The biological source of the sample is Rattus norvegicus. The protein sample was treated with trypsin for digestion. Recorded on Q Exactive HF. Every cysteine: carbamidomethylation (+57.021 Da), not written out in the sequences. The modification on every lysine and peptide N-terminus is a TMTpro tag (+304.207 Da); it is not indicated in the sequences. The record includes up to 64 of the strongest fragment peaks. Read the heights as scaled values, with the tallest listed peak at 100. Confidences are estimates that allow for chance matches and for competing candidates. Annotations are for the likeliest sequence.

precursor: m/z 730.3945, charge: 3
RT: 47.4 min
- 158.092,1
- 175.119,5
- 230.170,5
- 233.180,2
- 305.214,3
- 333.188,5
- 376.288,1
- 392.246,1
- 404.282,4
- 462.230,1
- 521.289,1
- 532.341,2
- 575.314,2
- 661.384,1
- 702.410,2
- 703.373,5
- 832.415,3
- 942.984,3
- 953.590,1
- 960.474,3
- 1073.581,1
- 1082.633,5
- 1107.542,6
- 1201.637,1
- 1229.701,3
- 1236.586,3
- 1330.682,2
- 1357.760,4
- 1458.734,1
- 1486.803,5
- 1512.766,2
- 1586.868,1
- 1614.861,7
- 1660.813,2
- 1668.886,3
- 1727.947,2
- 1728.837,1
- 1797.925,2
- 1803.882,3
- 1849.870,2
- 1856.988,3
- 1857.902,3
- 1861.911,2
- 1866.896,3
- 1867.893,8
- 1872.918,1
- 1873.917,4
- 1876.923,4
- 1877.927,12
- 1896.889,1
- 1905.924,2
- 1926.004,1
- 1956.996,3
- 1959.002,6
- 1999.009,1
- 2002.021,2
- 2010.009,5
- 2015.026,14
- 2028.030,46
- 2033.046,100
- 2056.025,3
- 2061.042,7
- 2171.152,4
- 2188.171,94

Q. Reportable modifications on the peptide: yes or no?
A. No modifications to list.

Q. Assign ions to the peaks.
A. {"y1-NH3+": 158.092, "y1+": 175.119, "cleaved tag": 305.214, "y3+": 333.188, "b1+": 392.246, "y4+": 462.230, "b2+": 521.289, "y5+": 575.314, "y6+": 703.373, "y7+": 832.415, "b3+": 953.590, "y8+": 960.474, "b4+": 1082.633, "y9+": 1107.542, "b5+": 1229.701, "y10+": 1236.586, "b6+": 1357.760, "b7+": 1486.803, "a8+": 1586.868, "b8+": 1614.861, "y11+": 1668.886, "b9+": 1727.947, "y12+": 1797.925, "b10+": 1856.988, "b11-H2O+": 1926.004}

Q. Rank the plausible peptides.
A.
- SEKEFQEQLESAR (99%)